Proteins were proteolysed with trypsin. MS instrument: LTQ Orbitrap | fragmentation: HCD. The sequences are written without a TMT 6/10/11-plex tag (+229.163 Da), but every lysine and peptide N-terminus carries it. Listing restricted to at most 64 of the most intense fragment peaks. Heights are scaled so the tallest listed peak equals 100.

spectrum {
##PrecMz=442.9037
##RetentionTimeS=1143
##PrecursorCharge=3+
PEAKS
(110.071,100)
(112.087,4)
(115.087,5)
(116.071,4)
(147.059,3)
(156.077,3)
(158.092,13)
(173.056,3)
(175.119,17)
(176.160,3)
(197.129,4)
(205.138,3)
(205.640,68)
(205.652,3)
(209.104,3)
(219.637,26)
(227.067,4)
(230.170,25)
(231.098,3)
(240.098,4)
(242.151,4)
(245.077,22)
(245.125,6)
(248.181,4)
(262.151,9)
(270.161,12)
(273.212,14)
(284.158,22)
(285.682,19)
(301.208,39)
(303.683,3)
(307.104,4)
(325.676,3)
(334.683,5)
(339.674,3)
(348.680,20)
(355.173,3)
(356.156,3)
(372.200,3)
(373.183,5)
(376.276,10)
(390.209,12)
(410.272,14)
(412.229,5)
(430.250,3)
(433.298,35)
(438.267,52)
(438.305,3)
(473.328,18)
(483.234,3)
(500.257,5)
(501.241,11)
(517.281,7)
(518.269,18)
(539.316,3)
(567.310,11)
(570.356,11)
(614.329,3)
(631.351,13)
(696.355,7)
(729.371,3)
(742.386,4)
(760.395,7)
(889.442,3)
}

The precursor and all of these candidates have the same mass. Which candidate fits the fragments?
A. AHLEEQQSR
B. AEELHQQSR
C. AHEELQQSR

C, sequence AHEELQQSR.

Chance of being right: 99%
Ions assigned: y1 +R at 175.119, y2 +S at 262.151, y3 +Q at 390.209, y4 +Q at 518.269, y5 +L at 631.351, y6 +E at 760.395, y7 +E at 889.442, b1 +A at 301.208, b2 +H at 438.267, b2++ at 219.637, b3 +E at 567.310, b3++ at 284.158, b4 +E at 696.355, b4++ at 348.680, y1-NH3 at 158.092, y2-NH3 at 245.125, y3-H2O at 372.200, y3-NH3 at 373.183, y4-H2O at 500.257, y4-NH3 at 501.241, y5-NH3 at 614.329, y6-H2O at 742.386, b4-H2O++ at 339.674, a1 at 273.212, a2 at 410.272, a3 at 539.316, int. LQ at 242.151, imm(H) at 110.071, imm(R-NH3) at 112.087, tag ion at 230.170